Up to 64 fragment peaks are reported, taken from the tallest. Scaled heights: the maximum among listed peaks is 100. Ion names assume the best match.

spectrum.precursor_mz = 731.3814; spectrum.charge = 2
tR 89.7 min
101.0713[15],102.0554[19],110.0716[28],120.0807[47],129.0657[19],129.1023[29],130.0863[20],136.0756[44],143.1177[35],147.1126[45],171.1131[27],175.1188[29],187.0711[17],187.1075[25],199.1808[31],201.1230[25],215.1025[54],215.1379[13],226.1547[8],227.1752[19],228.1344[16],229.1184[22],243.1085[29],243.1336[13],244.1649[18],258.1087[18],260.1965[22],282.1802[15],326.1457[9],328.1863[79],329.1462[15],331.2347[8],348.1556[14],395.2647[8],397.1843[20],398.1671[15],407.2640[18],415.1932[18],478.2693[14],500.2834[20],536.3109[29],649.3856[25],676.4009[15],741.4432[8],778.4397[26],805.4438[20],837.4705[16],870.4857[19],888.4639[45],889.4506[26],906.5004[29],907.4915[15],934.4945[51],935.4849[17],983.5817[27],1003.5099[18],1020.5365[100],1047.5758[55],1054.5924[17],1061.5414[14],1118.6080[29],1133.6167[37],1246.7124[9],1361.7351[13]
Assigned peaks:
mz,ion
1047.5758,y9
934.4945,y8
147.1126,y1
129.1023,y1-H2O
1118.6080,y10
243.1085,b3
983.5817,y9-CH4SO
260.1965,y2
130.0863,y1-NH3
805.4438,y7
397.1843,b5-H2O
102.0554,immonium E
129.0657,b2
415.1932,b5
676.4009,y6
101.0713,a2
398.1671,b5-NH3
478.2693,y4
326.1457,b4-H2O
331.2347,y3
Leading candidate: AGNTALEEVVM[Oxidation]ALK (99%)
Modifications: oxidation on M11
Calculated mass: 1460.7545 Da
Cleavages seen: 11 of 13
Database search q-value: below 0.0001
Order not fixed by the main ion series: A1-G2
Probably mixed in: VDLLNQEIEFLK/2 at m/z 730.90, with b2 215.1025, b3 328.1863, y3 407.2640, y4 536.3109, y8 1020.5365, y9 1133.6167, y11 1361.7351

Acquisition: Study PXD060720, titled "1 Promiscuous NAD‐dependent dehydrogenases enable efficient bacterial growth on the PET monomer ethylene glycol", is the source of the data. Species of origin: Paracoccus denitrificans SD1. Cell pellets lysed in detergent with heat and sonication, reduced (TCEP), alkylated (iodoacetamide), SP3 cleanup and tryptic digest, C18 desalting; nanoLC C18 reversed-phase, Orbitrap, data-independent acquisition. Experimental condition: material: cells. The protease used was trypsin. How were the spectra acquired? On Orbitrap Exploris 480, using HCD.